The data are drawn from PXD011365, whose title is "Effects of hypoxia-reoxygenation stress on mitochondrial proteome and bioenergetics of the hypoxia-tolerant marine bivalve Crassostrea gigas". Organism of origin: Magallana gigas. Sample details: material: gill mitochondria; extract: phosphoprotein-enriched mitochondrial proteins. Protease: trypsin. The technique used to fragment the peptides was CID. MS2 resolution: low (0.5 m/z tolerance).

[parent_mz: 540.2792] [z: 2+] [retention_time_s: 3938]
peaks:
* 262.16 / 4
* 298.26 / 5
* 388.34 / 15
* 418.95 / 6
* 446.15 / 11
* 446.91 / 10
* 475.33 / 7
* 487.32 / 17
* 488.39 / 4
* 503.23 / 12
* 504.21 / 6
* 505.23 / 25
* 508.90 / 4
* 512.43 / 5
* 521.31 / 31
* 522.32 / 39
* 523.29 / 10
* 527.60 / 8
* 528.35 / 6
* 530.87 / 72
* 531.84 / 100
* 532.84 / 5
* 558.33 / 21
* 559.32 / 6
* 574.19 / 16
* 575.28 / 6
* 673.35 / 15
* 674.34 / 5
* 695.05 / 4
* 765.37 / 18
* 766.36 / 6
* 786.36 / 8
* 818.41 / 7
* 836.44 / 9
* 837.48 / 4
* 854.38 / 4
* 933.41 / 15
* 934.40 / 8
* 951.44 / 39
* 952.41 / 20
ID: KWNEFLDK (confidence 0.99)
Modified residues: none
Precursor error: -0.8 ppm
Backbone bonds with an ion: 5 of 7
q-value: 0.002
Measured neutral mass: 1078.544 Da
Assigned peaks: {"262.16": "y2", "298.26": "b2-NH3", "505.23": "y4-NH3", "522.32": "y4", "523.29": "y4 isotope", "530.87": "p-H2O++", "558.33": "b4", "559.32": "b4 isotope", "765.37": "y6", "766.36": "y6 isotope", "818.41": "b6", "933.41": "b7", "951.44": "y7", "952.41": "y7 isotope"}